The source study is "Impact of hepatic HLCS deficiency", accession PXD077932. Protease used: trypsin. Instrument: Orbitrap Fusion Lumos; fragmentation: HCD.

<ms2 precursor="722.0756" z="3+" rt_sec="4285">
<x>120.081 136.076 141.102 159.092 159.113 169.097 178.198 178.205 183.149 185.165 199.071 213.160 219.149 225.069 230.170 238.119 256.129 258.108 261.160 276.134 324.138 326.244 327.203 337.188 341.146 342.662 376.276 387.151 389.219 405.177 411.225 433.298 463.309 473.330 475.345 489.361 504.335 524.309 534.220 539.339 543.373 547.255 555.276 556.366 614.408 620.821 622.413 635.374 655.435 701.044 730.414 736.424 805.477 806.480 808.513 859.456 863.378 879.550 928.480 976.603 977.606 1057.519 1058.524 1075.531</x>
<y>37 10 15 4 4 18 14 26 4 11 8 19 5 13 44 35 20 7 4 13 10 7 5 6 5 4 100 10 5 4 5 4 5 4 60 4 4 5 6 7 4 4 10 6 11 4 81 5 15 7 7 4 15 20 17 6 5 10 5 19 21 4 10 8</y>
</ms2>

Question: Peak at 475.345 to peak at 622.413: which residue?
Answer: Subtraction gives 147.068, which matches the residue mass of phenylalanine (F) (147.068).

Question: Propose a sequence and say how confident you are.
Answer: VLIFQEESEIPASVFVK(+229.16) (prob. 99%)

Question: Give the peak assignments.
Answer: immonium F at 120.081, PA-CO internal at 141.102, PA internal at 169.097, a2 at 185.165, b2 at 213.160, cleaved tag at 230.170, PAS-H2O internal at 238.119, PAS internal at 256.129, QE internal at 258.108, IF internal at 261.160, FQ internal at 276.134, b3 at 326.244, y1 at 376.276, QEE internal at 387.151, IFQ internal at 389.219, FQE internal at 405.177, EIPA internal at 411.225, y2 at 475.345, FQEE internal at 534.220, y3 at 622.413, b6 at 730.414, y5 at 808.513, b7 at 859.456, y6 at 879.550, b8-H2O at 928.480, y7 at 976.603, y7 13C at 977.606, b9-H2O at 1057.519, b9 at 1075.531